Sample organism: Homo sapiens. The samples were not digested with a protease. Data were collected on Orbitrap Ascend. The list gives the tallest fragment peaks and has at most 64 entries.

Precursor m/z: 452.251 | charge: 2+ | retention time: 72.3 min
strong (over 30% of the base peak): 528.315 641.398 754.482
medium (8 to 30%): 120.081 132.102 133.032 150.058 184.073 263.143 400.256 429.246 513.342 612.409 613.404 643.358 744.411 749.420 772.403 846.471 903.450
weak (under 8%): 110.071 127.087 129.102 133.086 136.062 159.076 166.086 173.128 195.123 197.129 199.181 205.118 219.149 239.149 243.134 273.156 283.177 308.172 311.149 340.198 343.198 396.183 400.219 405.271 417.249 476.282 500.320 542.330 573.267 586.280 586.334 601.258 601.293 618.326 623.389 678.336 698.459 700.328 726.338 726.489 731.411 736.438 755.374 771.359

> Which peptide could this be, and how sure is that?
GPGKVFGEL 99%

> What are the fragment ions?
- b8, 772.403
- immonium F, 120.081
- y7, 749.420
- y1, 132.102
- y8, 846.471
- b7, 643.358
- a2, 127.087
- internal-PGK, 283.177
- b4, 340.198
- y2-H2O, 243.134
- b6, 586.334
- y7-H2O, 731.411
- b8-NH3, 755.374